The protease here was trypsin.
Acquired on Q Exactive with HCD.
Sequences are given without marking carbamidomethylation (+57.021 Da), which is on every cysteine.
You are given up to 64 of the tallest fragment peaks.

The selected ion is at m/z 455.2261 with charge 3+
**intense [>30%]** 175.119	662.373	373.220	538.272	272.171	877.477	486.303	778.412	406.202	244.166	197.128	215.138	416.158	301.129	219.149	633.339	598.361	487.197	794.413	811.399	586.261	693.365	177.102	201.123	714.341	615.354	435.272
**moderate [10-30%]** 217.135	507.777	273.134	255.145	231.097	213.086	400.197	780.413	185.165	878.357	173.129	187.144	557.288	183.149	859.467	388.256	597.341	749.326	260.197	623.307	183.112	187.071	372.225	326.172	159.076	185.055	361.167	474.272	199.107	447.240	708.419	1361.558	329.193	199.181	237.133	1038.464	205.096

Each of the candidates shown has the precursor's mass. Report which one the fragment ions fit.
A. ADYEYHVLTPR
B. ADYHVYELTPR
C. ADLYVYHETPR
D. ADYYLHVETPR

ADYHVYELTPR (B).

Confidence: confident
Identified fragments: 175.119 = y1, 272.171 = y2, 373.220 = y3, 486.303 = y4, 778.412 = y6, 877.477 = y7, 507.777 = y8 2+, 187.071 = b2, 487.197 = b4, 586.261 = b5, 749.326 = b6, 878.357 = b7, 255.145 = y2-NH3, 597.341 = y5-H2O, 859.467 = y7-H2O, 159.076 = a2, 400.197 = internal-YHV, 416.158 = internal-DYH